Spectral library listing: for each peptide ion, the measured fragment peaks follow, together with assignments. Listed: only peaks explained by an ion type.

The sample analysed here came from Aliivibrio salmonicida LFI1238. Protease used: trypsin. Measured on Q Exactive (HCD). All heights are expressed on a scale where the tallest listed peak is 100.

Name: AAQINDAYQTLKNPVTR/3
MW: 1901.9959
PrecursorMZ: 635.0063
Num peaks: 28
136.076 93 Imm-Y
143.081 72 b2
169.133 18 internal PV-28
175.119 48 y1
197.128 58 internal PV
200.103 41 internal AQ
230.077 47 internal ND
271.140 100 b3
276.167 14 y2
292.129 19 internal YQ
301.114 63 internal NDA
343.161 22 internal IND
472.288 99 y4
520.302 21 y9-17(2+)
586.331 96 y5
610.343 48 y10(2+)
645.862 58 y11(2+)
703.374 36 y12(2+)
714.425 78 y6
751.885 23 y13-17(2+)
760.396 97 y13(2+)
816.938 74 y14(2+)
827.510 50 y7
872.456 28 y15-17(2+)
928.557 91 y8
1039.590 26 y9-17
1056.616 62 y9
1219.678 34 y10
Conf.: almost certain

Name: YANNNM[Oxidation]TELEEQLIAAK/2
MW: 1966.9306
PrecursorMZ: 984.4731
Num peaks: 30
136.076 46 Imm-Y
147.113 36 y1
200.139 7 y2-18
207.113 24 a2
218.150 39 y2
229.093 19 internal NN
235.108 24 b2
240.098 6 internal EQ-18
243.134 8 internal EL
258.108 9 internal EQ
262.085 6 internal NM[Oxidation]
289.187 100 y3
343.136 7 internal NNN
349.150 11 b3
369.140 7 internal EEQ-18
387.150 7 internal EEQ
402.271 41 y4
463.192 7 b4
500.235 8 internal LEEQ
515.355 18 y5
560.209 9 b5-17
643.413 12 y6
707.244 7 b6-17
772.456 20 y7
901.499 28 y8
1014.583 32 y9
1143.626 20 y10
1244.674 27 y11
1327.713 9 y12-64
1391.709 7 y12
Conf.: almost certain

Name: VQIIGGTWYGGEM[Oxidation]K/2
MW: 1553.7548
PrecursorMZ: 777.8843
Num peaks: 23
129.102 5 y1-18
147.113 5 y1
171.113 3 internal IG
200.139 7 a2
211.108 17 b2-17
228.134 100 b2
242.149 3 internal QI
244.093 6 internal GGE
284.197 13 internal IIG
294.148 4 y2
341.218 30 b3
355.234 3 internal QII
473.235 7 y5-64
537.234 10 y5
636.298 6 y6-64
700.297 6 y6
1037.469 13 y10-64
1101.467 14 y10
1150.553 7 y11-64
1214.552 7 y11
1263.636 5 y12-64
1327.635 4 y12
1328.638 4 y12+i
Conf.: almost certain